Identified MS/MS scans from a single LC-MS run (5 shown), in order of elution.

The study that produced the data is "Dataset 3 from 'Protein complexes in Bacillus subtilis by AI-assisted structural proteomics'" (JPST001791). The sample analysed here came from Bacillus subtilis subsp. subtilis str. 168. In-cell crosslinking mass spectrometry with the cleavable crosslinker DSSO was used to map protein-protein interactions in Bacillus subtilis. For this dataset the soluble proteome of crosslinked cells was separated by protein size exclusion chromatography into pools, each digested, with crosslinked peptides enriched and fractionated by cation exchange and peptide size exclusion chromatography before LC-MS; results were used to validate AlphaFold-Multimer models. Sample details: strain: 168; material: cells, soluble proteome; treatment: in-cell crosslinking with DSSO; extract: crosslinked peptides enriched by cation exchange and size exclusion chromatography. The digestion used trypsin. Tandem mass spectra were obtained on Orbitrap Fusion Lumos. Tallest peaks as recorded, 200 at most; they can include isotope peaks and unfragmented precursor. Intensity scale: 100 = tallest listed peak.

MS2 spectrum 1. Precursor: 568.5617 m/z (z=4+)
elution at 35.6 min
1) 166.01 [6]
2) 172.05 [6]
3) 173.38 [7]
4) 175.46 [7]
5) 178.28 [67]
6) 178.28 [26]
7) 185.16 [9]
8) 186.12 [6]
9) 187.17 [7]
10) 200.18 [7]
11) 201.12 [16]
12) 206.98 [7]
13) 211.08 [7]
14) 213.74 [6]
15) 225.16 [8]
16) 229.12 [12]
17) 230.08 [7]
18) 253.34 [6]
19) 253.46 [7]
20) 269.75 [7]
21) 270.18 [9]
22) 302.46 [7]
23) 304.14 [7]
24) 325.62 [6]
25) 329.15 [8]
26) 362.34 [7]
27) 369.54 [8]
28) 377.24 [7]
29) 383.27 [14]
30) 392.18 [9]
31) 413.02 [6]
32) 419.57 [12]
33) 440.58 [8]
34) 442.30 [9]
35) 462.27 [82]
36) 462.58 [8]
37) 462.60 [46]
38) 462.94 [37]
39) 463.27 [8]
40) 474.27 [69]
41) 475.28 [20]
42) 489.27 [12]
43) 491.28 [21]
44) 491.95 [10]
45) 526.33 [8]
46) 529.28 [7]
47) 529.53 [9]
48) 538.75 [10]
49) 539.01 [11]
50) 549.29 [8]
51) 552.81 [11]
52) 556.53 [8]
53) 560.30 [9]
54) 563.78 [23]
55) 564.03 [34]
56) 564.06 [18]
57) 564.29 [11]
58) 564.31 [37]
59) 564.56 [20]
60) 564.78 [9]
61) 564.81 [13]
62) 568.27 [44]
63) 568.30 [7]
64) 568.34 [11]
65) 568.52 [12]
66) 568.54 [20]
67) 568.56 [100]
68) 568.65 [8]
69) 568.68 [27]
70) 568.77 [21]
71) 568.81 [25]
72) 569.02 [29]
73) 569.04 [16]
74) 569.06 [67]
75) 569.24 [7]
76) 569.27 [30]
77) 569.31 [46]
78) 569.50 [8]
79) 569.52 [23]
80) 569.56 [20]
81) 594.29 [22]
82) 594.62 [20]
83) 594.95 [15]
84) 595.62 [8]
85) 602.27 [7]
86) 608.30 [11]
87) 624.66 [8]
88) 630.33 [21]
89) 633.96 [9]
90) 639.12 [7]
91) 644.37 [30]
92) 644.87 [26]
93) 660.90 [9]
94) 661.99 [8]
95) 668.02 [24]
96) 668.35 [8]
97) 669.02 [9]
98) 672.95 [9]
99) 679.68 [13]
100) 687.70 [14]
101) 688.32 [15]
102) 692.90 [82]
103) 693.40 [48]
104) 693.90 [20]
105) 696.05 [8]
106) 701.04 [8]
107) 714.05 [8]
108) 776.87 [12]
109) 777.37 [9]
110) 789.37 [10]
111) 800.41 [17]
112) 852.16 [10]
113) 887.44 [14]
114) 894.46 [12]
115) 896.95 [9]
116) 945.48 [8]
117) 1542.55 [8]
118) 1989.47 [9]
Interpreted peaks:
644.37 → y12++
692.90 → y13++ +P
462.27 → y13+++
491.28 → y14+++ +S
894.46 → y18++
630.33 → y19+++ +T
668.02 → y20+++ +L
701.04 → y21+++ +V
270.18 → b3+ +IGV
383.27 → b4+ +L
800.41 → b9+
887.44 → b10+ +S
660.90 → y13-CH4SO++
564.06 → prec-H2O++++
564.31 → prec-NH3++++
568.56 → prec++++
230.08 → GGD internal
462.60 → y13+++ isotope
462.94 → y13+++ 2nd isotope
463.27 → y13+++ 3rd isotope
564.56 → prec-NH3++++ isotope
564.81 → prec-NH3++++ 2nd isotope
644.87 → y12++ isotope
668.35 → y20+++ isotope
693.40 → y13++ isotope
693.90 → y13++ 2nd isotope
Candidate: IGVLTSGGDSPGM(ox)NAAVRAVVRK
Confidence in the match: 90%
Calculated monoisotopic mass: 2270.2165 Da
Observed mass: 2270.218 Da

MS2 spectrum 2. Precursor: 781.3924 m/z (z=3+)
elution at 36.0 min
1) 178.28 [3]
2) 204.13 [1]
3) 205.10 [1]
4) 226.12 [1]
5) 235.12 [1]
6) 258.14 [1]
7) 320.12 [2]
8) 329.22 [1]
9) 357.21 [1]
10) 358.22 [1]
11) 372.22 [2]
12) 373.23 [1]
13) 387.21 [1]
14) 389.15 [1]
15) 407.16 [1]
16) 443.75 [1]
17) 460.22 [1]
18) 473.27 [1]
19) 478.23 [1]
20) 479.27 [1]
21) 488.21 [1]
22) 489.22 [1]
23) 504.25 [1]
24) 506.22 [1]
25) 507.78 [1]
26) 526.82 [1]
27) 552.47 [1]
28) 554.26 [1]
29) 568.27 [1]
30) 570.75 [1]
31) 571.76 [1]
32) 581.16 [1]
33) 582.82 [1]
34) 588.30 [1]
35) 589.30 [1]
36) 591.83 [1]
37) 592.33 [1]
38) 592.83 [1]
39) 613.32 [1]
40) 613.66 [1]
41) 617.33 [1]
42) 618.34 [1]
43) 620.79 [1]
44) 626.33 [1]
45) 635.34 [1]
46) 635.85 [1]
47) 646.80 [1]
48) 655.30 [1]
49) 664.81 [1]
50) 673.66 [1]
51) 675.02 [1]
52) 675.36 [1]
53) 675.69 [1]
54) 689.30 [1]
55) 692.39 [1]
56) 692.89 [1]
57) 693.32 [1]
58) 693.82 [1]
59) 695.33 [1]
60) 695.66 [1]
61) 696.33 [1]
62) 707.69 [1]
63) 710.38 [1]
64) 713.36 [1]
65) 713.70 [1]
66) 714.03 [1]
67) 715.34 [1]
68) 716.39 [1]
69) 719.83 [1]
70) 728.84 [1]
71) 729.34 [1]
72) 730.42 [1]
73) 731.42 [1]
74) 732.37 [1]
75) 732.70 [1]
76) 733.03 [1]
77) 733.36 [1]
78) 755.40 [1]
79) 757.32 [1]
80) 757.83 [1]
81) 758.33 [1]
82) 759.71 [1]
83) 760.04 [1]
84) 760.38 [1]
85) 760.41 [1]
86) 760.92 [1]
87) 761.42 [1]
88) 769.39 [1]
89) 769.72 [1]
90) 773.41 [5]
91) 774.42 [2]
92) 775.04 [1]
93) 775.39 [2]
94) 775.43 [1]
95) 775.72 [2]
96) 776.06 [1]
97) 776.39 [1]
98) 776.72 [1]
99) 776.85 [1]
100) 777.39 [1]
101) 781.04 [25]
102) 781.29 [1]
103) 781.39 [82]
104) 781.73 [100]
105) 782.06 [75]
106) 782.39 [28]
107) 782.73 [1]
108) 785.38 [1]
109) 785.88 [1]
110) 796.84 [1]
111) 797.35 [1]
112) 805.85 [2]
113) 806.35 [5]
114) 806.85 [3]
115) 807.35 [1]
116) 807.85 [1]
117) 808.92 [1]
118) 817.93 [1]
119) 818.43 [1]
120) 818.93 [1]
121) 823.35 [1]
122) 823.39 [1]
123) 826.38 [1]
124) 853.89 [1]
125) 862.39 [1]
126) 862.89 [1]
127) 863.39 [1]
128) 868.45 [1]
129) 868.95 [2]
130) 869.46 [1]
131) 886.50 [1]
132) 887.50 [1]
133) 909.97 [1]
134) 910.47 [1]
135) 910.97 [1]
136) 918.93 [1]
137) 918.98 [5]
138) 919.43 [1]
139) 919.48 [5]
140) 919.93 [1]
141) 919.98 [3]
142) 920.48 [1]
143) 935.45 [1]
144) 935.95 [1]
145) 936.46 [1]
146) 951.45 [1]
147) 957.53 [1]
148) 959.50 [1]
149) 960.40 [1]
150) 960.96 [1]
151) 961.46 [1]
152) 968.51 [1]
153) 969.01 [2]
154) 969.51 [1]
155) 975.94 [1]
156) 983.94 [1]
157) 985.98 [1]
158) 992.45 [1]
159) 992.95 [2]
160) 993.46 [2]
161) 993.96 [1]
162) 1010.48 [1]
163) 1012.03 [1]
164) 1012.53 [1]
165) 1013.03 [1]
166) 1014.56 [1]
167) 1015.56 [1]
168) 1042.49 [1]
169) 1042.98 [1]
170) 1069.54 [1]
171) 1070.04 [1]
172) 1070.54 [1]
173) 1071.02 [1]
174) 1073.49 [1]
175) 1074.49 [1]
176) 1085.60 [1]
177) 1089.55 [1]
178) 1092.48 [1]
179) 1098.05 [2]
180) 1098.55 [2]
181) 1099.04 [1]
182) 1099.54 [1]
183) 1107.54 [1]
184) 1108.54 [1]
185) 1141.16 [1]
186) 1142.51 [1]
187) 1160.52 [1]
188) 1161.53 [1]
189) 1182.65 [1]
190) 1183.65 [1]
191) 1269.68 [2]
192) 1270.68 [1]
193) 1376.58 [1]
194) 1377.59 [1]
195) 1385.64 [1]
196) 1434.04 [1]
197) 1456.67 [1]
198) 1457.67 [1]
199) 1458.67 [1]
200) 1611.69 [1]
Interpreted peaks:
204.13 → y2+ +GK
372.22 → y4+ +PA
473.27 → y5+ +T
588.30 → y6+ +D
716.39 → y7+ +K
773.41 → y8+ +G
387.21 → y8++
886.50 → y9+ +I
443.75 → y9++
957.53 → y10+ +A
479.27 → y10++
1014.56 → y11+ +G
507.78 → y11++
1085.60 → y12+ +A
1182.65 → y13+ +P
591.83 → y13++
1269.68 → y14+ +S
635.34 → y14++
760.41 → y16++ +HI
817.93 → y17++ +D
868.45 → y18++ +T
918.98 → y19++ +T
968.51 → y20++ +V
1012.03 → y21++ +S
675.02 → y21+++
1069.54 → y22++ +D
713.36 → y22+++
1098.05 → y23++ +G
732.37 → y23+++
205.10 → b2+ +FG
320.12 → b3+ +D
407.16 → b4+ +S
506.22 → b5+ +V
823.35 → b8+ +TTD
960.40 → b9+ +H
1073.49 → b10+ +I
1160.52 → b11+ +S
664.81 → b13++ +PA
1385.64 → b14+ +G
693.32 → b14++
1456.67 → b15+ +A
728.84 → b15++
785.38 → b16++ +I
935.45 → b19++ +GKD
985.98 → b20++ +T
258.14 → y3-NH3+
755.40 → y8-H2O+
582.82 → y13-H2O++
626.33 → y14-H2O++
808.92 → y17-H2O++
909.97 → y19-H2O++
959.50 → y20-H2O++
389.15 → b4-H2O+
488.21 → b5-H2O+
1142.51 → b11-H2O+
719.83 → b15-H2O++
478.23 → a5+
775.39 → prec-H2O+++
781.39 → prec+++
226.12 → PAG internal
373.23 → y4+ isotope
489.22 → b5-H2O+ isotope
589.30 → y6+ isotope
592.33 → y13++ isotope
592.83 → y13++ 2nd isotope
635.85 → y14++ isotope
675.36 → y21+++ isotope
675.69 → y21+++ 2nd isotope
693.82 → b14++ isotope
713.70 → y22+++ isotope
714.03 → y22+++ 2nd isotope
729.34 → b15++ isotope
732.70 → y23+++ isotope
760.92 → y16++ isotope
761.42 → y16++ 2nd isotope
774.42 → y8+ isotope
775.43 → y8+ 2nd isotope
775.72 → prec-H2O+++ isotope
776.06 → prec-H2O+++ 2nd isotope
776.39 → prec-H2O+++ 3rd isotope
781.73 → prec+++ isotope
782.06 → prec+++ 2nd isotope
782.39 → prec+++ 3rd isotope
785.88 → b16++ isotope
818.43 → y17++ isotope
818.93 → y17++ 2nd isotope
868.95 → y18++ isotope
869.46 → y18++ 2nd isotope
887.50 → y9+ isotope
910.47 → y19-H2O++ isotope
910.97 → y19-H2O++ 2nd isotope
919.48 → y19++ isotope
919.98 → y19++ 2nd isotope
920.48 → y19++ 3rd isotope
935.95 → b19++ isotope
936.46 → b19++ 2nd isotope
969.01 → y20++ isotope
969.51 → y20++ 2nd isotope
1015.56 → y11+ isotope
1070.04 → y22++ isotope
1070.54 → y22++ 2nd isotope
1074.49 → b10+ isotope
1098.55 → y23++ isotope
1161.53 → b11+ isotope
1183.65 → y13+ isotope
1270.68 → y14+ isotope
1457.67 → b15+ isotope
1458.67 → b15+ 2nd isotope
Candidate: FGDSVTTDHISPAGAIGKDTPAGK
Confidence in the match: 99%
Calculated monoisotopic mass: 2341.1550 Da
Observed mass: 2341.155 Da

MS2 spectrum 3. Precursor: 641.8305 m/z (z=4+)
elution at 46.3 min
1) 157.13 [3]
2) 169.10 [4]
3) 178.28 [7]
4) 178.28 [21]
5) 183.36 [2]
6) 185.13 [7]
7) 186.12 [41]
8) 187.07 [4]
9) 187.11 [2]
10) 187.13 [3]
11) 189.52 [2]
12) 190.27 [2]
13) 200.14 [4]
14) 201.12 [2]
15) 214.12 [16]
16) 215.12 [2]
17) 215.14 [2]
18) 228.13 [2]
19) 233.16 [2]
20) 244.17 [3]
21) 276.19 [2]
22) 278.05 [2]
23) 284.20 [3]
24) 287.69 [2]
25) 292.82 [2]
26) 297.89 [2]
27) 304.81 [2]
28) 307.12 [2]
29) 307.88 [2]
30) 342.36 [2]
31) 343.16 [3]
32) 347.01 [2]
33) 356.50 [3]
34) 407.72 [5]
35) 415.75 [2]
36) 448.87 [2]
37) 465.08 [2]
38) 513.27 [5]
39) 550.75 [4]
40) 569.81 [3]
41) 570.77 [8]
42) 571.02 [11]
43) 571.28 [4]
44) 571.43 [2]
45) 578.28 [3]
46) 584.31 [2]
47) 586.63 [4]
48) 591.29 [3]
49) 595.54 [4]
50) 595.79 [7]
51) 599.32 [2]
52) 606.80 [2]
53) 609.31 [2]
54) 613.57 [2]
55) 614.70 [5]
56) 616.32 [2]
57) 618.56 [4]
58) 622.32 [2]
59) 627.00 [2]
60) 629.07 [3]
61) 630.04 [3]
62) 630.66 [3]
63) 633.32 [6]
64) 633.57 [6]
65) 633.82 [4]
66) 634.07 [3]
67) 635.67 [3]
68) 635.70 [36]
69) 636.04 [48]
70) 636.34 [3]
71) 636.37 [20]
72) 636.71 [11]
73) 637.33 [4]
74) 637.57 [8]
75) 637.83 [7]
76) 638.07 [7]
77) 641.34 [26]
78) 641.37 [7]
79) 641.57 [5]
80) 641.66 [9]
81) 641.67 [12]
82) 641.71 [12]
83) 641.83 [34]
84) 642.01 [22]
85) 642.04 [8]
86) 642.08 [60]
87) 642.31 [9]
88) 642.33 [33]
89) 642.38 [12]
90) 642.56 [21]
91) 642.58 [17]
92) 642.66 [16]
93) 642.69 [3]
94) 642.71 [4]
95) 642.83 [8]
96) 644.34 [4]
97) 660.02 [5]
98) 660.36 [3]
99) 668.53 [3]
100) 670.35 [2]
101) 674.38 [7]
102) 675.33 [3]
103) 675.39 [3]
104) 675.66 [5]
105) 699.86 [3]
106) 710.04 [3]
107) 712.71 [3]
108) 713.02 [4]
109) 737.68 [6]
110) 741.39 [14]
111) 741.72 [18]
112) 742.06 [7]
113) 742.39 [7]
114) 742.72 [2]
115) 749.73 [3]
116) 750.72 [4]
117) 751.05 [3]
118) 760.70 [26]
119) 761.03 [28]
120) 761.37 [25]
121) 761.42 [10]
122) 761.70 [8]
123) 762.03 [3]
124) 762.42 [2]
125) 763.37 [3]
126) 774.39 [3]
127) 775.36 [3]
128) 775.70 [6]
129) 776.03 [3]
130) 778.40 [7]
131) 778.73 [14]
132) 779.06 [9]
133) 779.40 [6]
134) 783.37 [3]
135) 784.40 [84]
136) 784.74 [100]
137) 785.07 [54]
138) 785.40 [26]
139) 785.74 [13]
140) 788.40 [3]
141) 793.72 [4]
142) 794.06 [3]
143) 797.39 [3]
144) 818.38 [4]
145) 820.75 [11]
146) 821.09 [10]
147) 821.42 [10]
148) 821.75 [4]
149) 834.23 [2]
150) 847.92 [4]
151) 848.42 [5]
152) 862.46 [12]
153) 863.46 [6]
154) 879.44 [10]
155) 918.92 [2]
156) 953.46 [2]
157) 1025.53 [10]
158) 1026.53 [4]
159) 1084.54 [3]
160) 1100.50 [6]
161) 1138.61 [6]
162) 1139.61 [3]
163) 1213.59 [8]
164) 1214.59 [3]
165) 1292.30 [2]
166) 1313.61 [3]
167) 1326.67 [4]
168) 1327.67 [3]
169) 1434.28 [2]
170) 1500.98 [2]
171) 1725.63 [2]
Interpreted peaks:
244.17 → y2+ +PK
674.38 → y7+
761.42 → y8+ +S
862.46 → y9+ +T
1025.53 → y10+ +Y
513.27 → y10++
1138.61 → y11+ +I
569.81 → y11++
741.39 → y22+++
784.40 → y23+++ +E
214.12 → b2+ +NV
343.16 → b3+ +E
1313.61 → b13+
186.12 → a2+
637.33 → prec-H2O++++
637.57 → prec-NH3++++
641.83 → prec++++
187.13 → a2+ isotope
215.12 → b2+ isotope
637.83 → prec-NH3++++ isotope
638.07 → prec-NH3++++ 2nd isotope
642.08 → prec++++ isotope
642.33 → prec++++ 2nd isotope
642.58 → prec++++ 3rd isotope
675.39 → y7+ isotope
741.72 → y22+++ isotope
742.06 → y22+++ 2nd isotope
742.39 → y22+++ 3rd isotope
762.42 → y8+ isotope
784.74 → y23+++ isotope
785.07 → y23+++ 2nd isotope
785.40 → y23+++ 3rd isotope
863.46 → y9+ isotope
1026.53 → y10+ isotope
1139.61 → y11+ isotope
Candidate: NVESSAGPHSLAYIIYTSGSTGKPK
Confidence in the match: 90%
Calculated monoisotopic mass: 2563.2918 Da
Observed mass: 2563.293 Da

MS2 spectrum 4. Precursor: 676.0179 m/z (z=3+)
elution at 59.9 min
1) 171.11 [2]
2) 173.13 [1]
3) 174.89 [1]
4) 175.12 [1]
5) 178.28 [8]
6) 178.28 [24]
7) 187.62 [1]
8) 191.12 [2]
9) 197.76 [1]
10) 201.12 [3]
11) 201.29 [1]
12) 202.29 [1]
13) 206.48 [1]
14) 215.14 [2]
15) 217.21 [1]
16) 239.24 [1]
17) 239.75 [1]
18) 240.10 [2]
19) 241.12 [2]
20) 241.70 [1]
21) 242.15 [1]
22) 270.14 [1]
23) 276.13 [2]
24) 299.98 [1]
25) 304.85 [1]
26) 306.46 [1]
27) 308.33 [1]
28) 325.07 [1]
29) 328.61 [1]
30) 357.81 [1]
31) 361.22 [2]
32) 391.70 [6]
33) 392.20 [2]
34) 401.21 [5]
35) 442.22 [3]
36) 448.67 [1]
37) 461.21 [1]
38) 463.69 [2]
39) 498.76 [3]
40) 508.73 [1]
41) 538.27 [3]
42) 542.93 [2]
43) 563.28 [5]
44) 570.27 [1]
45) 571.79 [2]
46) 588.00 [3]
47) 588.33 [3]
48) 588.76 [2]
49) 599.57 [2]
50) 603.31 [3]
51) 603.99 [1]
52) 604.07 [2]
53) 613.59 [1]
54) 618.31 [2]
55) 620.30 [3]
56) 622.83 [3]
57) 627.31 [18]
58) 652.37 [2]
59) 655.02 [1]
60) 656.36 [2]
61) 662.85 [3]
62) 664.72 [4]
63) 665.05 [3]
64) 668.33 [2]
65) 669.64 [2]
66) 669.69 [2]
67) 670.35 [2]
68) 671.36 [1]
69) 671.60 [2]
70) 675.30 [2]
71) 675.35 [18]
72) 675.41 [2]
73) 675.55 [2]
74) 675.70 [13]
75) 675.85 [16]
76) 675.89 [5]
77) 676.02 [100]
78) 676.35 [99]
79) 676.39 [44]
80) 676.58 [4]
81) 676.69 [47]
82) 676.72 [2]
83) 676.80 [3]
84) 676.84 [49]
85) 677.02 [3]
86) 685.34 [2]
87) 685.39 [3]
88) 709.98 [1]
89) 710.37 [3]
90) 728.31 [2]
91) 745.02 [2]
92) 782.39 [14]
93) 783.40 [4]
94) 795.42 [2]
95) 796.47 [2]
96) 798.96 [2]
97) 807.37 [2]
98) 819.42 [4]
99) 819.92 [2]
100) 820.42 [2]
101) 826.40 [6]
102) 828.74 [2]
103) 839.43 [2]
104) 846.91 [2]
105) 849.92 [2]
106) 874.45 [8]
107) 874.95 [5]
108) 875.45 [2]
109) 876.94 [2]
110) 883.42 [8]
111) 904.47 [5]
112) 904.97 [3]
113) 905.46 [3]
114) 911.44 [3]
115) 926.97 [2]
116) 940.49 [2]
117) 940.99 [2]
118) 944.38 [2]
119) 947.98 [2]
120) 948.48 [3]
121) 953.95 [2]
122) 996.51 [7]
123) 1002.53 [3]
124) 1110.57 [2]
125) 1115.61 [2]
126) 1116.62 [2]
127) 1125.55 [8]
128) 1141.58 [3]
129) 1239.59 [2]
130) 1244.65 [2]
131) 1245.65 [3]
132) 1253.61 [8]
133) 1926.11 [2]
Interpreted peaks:
175.12 → y1+ +R
401.21 → y3+ +PE
538.27 → y4+ +H
685.34 → y5+ +F
782.39 → y6+ +P
391.70 → y6++
911.44 → y7+ +E
819.42 → y14++
904.47 → y16++ +GL
603.31 → y16+++
276.13 → b3+ +FAG
1002.53 → b10+
1115.61 → b11+ +L
1244.65 → b12+ +E
622.83 → b12++
191.12 → a2+
676.02 → prec+++
242.15 → AGL internal
392.20 → y6++ isotope
676.35 → prec+++ isotope
676.69 → prec+++ 2nd isotope
783.40 → y6+ isotope
819.92 → y14++ isotope
820.42 → y14++ 2nd isotope
904.97 → y16++ isotope
905.46 → y16++ 2nd isotope
1116.62 → b11+ isotope
1245.65 → b12+ isotope
Candidate: FAGLGEKLDALEPFHPER
Confidence in the match: 99%
Calculated monoisotopic mass: 2025.0320 Da
Observed mass: 2025.032 Da

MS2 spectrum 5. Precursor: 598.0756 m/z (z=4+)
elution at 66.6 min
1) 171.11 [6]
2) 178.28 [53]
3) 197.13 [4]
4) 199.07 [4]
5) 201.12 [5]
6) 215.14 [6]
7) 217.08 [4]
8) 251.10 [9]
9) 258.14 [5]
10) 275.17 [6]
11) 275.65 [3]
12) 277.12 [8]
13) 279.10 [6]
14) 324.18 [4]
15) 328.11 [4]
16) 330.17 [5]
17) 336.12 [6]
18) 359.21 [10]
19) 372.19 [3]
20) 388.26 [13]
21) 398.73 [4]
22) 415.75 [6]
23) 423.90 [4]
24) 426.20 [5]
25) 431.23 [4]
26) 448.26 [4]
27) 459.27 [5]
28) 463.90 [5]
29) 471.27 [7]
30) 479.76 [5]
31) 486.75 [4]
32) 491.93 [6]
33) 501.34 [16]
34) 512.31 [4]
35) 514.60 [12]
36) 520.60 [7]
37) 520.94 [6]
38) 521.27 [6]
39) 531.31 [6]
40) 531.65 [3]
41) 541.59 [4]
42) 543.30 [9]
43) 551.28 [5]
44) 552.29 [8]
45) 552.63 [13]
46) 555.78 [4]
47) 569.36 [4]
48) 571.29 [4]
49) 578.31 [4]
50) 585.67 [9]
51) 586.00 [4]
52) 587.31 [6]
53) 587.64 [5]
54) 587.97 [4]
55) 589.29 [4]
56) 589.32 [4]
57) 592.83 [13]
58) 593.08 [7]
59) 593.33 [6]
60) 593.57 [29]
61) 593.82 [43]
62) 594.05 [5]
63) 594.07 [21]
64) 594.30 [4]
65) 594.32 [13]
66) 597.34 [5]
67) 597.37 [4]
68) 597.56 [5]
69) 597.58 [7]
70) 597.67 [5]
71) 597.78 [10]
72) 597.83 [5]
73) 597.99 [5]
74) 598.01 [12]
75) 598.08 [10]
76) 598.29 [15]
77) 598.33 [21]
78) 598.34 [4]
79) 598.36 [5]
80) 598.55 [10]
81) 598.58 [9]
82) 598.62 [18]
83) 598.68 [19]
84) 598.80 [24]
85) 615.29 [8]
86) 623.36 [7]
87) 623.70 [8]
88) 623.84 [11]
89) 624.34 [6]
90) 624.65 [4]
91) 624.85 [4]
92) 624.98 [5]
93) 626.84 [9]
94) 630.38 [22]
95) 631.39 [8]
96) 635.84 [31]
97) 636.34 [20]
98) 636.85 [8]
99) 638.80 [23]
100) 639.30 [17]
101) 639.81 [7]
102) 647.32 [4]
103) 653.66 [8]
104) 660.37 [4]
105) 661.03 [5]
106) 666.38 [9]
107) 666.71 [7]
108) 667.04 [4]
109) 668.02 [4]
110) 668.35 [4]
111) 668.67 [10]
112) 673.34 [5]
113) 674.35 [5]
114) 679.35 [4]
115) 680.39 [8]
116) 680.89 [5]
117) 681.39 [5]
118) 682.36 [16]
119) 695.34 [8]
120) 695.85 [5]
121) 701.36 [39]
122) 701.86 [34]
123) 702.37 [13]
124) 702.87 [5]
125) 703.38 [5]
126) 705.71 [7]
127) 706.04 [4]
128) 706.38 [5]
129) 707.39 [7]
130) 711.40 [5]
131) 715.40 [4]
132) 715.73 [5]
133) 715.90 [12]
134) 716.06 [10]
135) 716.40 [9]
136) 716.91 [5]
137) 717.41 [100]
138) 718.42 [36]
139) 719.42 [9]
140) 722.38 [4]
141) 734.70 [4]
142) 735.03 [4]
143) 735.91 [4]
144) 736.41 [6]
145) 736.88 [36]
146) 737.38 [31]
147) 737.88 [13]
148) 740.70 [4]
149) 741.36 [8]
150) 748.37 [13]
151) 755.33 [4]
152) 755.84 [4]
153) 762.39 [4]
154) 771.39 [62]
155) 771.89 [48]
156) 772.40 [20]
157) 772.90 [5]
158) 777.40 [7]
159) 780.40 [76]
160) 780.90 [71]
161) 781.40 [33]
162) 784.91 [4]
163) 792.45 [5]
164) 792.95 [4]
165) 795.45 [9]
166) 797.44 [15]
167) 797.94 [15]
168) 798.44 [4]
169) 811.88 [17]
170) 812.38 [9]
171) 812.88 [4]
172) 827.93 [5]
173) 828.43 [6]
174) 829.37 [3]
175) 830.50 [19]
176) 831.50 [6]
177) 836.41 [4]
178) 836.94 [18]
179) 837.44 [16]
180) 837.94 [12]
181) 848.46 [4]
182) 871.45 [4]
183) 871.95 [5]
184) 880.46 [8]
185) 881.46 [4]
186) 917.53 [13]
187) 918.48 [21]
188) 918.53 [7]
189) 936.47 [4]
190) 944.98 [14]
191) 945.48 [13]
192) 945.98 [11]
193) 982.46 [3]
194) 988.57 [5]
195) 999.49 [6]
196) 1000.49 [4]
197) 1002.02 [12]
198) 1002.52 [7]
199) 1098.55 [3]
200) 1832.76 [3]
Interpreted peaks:
275.17 → y2+ +QK
388.26 → y3+ +L
501.34 → y4+ +L
630.38 → y5+ +E
717.41 → y6+ +S
359.21 → y6++
830.50 → y7+ +L
415.75 → y7++
917.53 → y8+ +S
459.27 → y8++
988.57 → y9+ +A
448.26 → b4+
635.84 → b11++
701.36 → b12++ +M
736.88 → b13++ +A
780.40 → b14++ +S
520.60 → b14+++
836.94 → b15++ +L
880.46 → b16++ +S
587.31 → b16+++
944.98 → b17++ +E
668.02 → b18+++ +L
705.71 → b19+++ +L
258.14 → y2-NH3+
431.23 → b4-NH3+
626.84 → b11-H2O++
771.39 → b14-H2O++
827.93 → b15-H2O++
828.43 → b15-NH3++
871.45 → b16-H2O++
936.47 → b17-NH3++
593.57 → prec-H2O++++
593.82 → prec-NH3++++
598.08 → prec++++
199.07 → SE-H2O internal
201.12 → SL internal
217.08 → SE internal
330.17 → LSE internal
722.38 → PEIRPE internal
520.94 → b14+++ isotope
521.27 → b14+++ 2nd isotope
587.64 → b16+++ isotope
587.97 → b16+++ 2nd isotope
594.07 → prec-NH3++++ isotope
594.32 → prec-NH3++++ 2nd isotope
598.33 → prec++++ isotope
631.39 → y5+ isotope
636.34 → b11++ isotope
636.85 → b11++ 2nd isotope
668.35 → b18+++ isotope
701.86 → b12++ isotope
702.37 → b12++ 2nd isotope
702.87 → b12++ 3rd isotope
706.04 → b19+++ isotope
706.38 → b19+++ 2nd isotope
718.42 → y6+ isotope
719.42 → y6+ 2nd isotope
737.38 → b13++ isotope
737.88 → b13++ 2nd isotope
771.89 → b14-H2O++ isotope
772.40 → b14-H2O++ 2nd isotope
772.90 → b14-H2O++ 3rd isotope
780.90 → b14++ isotope
781.40 → b14++ 2nd isotope
831.50 → y7+ isotope
837.44 → b15++ isotope
837.94 → b15++ 2nd isotope
871.95 → b16-H2O++ isotope
918.53 → y8+ isotope
945.48 → b17++ isotope
945.98 → b17++ 2nd isotope
Candidate: KGVYPEIRPETMASLSELLQK
Confidence in the match: 90%
Calculated monoisotopic mass: 2388.2723 Da
Observed mass: 2388.273 Da